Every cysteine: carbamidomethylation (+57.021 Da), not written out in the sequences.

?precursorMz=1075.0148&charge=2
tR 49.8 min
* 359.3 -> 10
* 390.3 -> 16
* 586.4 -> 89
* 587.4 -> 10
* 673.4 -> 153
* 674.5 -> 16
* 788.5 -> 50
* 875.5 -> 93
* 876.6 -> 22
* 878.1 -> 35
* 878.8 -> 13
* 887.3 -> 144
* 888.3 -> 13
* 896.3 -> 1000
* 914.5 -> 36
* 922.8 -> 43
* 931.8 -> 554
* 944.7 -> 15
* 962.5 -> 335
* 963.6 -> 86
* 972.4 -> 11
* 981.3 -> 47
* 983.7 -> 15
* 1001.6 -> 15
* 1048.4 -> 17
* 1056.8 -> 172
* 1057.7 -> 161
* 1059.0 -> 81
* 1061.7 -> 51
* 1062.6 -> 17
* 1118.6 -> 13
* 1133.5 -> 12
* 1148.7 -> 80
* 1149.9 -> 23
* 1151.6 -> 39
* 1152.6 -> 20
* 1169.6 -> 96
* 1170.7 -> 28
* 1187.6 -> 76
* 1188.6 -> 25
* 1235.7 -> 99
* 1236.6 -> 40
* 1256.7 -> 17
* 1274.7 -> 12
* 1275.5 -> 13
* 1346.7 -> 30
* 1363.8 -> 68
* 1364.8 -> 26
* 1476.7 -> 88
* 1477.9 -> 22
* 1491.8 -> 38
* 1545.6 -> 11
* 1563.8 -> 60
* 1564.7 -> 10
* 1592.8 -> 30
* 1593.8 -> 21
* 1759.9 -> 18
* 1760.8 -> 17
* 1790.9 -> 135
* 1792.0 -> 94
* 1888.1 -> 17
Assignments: 390.3 = y3, 586.4 = y5, 673.4 = y6, 788.5 = y7, 875.5 = y8, 962.5 = y9, 1061.7 = y10, 1148.7 = y11, 1235.7 = y12, 1363.8 = y13, 1491.8 = y14, 1592.8 = y15, 1790.9 = y17, 896.3 = y17²⁺, 931.8 = y18²⁺, 981.3 = y19²⁺, 914.5 = b9, 1001.6 = b10, 1187.6 = b12, 1274.7 = b13, 1476.7 = b15, 1563.8 = b16, 1759.9 = b18, 1346.7 = y13-NH3, 1169.6 = b12-H2O, 587.4 = y5 M+1, 674.5 = y6 M+1, 876.6 = y8 M+1, 963.6 = y9 M+1, 1062.6 = y10 M+1, 1188.6 = b12 M+1, 1236.6 = y12 M+1, 1364.8 = y13 M+1, 1477.9 = b15 M+1, 1564.7 = b16 M+1, 1593.8 = y15 M+1, 1760.8 = b18 M+1, 1792.0 = y17 M+1
Proposed sequence: STVAPTTQQSSVSSDSPVQDK
Probability correct: 0.99
Modifications: none
Elemental formula: C87H145N25O38
Calculated mass: 2148.0182 Da
Bond coverage: 15 of 20
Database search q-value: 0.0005
Organism: Saccharomyces cerevisiae
Order not fixed by the main ion series: S1-T2, P5-T6, P17-V18, Q19-K21

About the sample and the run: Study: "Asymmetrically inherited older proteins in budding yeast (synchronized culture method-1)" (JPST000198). The sample was prepared from Saccharomyces cerevisiae. Sample details: material: mother cells; treatment: alpha-factor synchronization; time: one cell cycle after G1 release; fraction: fraction 3. The peptides come from proteins digested with trypsin. Instrument: LTQ Orbitrap. MS2 resolution: low (0.5 m/z tolerance).